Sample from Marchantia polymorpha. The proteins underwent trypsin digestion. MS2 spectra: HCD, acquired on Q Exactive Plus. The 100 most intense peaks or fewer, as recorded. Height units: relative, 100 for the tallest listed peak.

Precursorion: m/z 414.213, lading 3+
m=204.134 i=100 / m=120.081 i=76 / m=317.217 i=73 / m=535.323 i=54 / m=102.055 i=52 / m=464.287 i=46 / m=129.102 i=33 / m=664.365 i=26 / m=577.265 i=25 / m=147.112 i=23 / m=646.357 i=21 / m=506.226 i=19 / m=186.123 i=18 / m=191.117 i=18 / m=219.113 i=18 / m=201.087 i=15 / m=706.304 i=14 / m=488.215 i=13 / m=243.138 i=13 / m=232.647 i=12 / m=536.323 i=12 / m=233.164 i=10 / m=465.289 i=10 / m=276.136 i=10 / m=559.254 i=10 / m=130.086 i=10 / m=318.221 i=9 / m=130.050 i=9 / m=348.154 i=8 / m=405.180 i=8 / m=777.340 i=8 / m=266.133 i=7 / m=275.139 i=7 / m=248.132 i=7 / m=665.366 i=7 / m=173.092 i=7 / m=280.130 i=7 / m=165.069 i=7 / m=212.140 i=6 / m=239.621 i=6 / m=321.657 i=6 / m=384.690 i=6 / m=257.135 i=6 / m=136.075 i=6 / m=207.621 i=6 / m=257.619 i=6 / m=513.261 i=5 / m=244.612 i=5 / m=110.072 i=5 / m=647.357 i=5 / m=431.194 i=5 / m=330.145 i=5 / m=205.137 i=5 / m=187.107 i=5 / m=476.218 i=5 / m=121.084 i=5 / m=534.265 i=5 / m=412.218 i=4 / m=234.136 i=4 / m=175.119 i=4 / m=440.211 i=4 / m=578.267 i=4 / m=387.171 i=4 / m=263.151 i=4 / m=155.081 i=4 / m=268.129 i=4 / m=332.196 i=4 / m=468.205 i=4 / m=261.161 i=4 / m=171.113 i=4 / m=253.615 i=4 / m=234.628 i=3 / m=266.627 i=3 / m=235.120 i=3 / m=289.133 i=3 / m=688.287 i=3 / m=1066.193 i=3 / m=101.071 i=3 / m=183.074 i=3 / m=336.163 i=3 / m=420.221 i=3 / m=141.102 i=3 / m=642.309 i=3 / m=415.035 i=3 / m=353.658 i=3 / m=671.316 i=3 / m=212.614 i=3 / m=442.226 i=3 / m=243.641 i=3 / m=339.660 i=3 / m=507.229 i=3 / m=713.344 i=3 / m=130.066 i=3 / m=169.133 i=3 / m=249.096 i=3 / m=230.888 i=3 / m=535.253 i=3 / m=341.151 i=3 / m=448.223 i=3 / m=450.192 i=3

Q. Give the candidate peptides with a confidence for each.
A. M(+15.99)KETAEAFLGK (confident)

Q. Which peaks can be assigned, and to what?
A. y1 = 147.112, y2 = 204.134, y3 = 317.217, y4 = 464.287, y4²⁺ = 232.647, y5 = 535.323, y6 = 664.365, b2 = 276.136, b3 = 405.180, b4 = 506.226, b4²⁺ = 253.615, b5 = 577.265, b5²⁺ = 289.133, b6 = 706.304, b6²⁺ = 353.658, b7 = 777.340, y1-H2O = 129.102, y1-NH3 = 130.086, y2-H2O = 186.123, y2-NH3 = 187.107, y6-H2O = 646.357, b2-CH4SO = 212.140, b3-H2O = 387.171, b4-CH4SO = 442.226, b4-H2O = 488.215, b4-H2O²⁺ = 244.612, b5-CH4SO = 513.261, b5-H2O = 559.254, b5-H2O²⁺ = 280.130, b6-CH4SO = 642.309, b6-H2O = 688.287, b7-CH4SO = 713.344, TA-H2O internal = 155.081, LG internal = 171.113, TA internal = 173.092, AE-H2O internal = 183.074, AF-CO internal = 191.117, AE internal = 201.087, AF internal = 219.113, FL-CO internal = 233.164, FL internal = 261.161, EAF-H2O internal = 330.145, AFL internal = 332.196, EAF internal = 348.154, immonium E = 102.055, immonium F = 120.081, immonium F 13C = 121.084, y2 13C = 205.137, y3 13C = 318.221, y4 13C = 465.289, b4 13C = 507.229, y5 13C = 536.323, b5 13C = 578.267, y6-H2O 13C = 647.357, y6 13C = 665.366

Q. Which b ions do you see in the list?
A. b2, b3, b4, b5, b6 and b7.

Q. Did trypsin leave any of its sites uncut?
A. Yes, 1; the enzyme did not cut after K2.

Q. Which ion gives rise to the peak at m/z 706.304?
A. m/z 706.304: b6, the first 6 residues (MKETAE), charge 1+.

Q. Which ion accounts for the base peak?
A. At m/z 204.134 the ion is y2, which denotes the last 2 residues (GK), charge 1+.